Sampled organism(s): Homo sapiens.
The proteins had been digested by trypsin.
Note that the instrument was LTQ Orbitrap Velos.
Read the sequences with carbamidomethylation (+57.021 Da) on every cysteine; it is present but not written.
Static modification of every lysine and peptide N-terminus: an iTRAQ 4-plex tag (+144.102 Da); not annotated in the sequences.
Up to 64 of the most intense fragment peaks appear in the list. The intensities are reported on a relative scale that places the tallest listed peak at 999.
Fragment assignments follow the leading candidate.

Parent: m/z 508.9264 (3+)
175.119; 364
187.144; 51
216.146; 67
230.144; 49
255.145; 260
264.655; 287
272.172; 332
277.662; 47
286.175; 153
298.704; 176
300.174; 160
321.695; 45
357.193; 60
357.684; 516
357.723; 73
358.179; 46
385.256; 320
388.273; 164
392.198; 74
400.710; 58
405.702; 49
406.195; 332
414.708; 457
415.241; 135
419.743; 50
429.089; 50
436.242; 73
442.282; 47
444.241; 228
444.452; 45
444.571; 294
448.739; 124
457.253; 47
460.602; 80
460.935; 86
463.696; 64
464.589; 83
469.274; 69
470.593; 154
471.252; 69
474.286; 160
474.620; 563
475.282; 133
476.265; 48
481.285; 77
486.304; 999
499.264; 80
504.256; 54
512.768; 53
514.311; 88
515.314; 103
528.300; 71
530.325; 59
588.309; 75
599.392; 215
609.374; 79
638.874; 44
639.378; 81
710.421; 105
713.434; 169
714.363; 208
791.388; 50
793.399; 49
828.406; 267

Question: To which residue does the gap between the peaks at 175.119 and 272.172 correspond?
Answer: They sit 97.053 apart, and that matches proline (P) (residue mass 97.053).

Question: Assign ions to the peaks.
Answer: y1+ +R = 175.119; y2+ +P = 272.172; y3+ +L = 385.256; y4+ +T = 486.304; y5+ +L = 599.392; y6+ +N = 713.434; b3++ +RSA = 230.144; b7++ = 463.696; y2-NH3+ = 255.145; y4-NH3+ = 469.274; b4-H3PO4+ = 528.300; b4-H3PO4++ = 264.655; b5-H3PO4++ = 300.174; b6-H3PO4+ = 714.363; b6-H3PO4++ = 357.684; b7-H3PO4+ = 828.406; b7-H3PO4++ = 414.708; b8-H3PO4++ = 471.252; p-H3PO4+++ = 476.265

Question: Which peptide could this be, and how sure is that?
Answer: RSAS(ph)ADNLTLPR - probable

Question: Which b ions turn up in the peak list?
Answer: b3 and b7.

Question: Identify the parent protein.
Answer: Cyclin-Y (CCNY, Q8ND76), residues 323 to 334.